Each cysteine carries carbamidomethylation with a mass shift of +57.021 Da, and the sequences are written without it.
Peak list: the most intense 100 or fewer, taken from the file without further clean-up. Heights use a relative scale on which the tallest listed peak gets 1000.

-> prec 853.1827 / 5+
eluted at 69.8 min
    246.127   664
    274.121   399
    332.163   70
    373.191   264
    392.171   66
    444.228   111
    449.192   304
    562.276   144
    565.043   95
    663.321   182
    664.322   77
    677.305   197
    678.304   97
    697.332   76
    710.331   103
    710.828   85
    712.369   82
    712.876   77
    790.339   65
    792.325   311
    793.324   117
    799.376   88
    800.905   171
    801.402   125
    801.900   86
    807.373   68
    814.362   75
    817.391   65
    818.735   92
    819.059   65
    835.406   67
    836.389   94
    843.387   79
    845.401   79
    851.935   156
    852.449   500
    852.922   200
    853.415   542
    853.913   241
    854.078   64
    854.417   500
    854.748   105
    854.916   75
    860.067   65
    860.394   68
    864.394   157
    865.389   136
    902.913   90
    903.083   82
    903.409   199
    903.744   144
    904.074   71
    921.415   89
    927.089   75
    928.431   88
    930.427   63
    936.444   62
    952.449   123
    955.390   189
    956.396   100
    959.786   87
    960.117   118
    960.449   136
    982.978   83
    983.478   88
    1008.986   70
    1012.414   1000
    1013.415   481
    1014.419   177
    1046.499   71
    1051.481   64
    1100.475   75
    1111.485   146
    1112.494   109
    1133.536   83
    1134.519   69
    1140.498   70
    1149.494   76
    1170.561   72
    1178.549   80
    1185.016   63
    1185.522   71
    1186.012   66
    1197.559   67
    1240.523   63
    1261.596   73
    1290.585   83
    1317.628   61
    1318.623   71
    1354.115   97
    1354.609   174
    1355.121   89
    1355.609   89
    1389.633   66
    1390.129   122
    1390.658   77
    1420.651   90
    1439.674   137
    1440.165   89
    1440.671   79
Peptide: CIVAPDTVIHCEGEPIKREDEEESLN(+0.98)EVGYDDIGGCR (more likely than not, 75%); else CIVAPDTVIHCEGEPIKREDEEESLNEVGYDDIGGCR as its M+1 isotope (less likely, 15%)
A deamidated peptide is hard to tell from a heavier isotope of the unmodified one.
Protein: Transitional endoplasmic reticulum ATPase (VCP, P55072)
Observed mass: 4260.877 Da
Annotation, assuming the first:
1012.414  y9
246.127  a2
1013.415  y9+i
274.121  b2
792.325  y7
449.192  y4
373.191  b3
903.409  b23^3+i
677.305  y6
955.390  y8
1014.419  y9+2i
1354.609  b23^2+i
1111.485  y10
562.276  y5
903.744  b23^3+2i
793.324  y7+i
444.228  b4
1112.494  y10+i
956.396  y8+i
1354.115  b23^2
678.304  y6+i
1355.121  b23^2+2i
903.083  b23^3
904.074  b23^3+3i
860.394  b22^3+i
392.171  y3
860.067  b22^3
1240.523  y11

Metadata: The biological material was derived from Homo sapiens. Experimental condition: strain: NB4; material: cells; medium: RPMI-1640; method: label-free nanoLC-MS/MS, Q Exactive, Top10 HCD. Ions fragmented via HCD.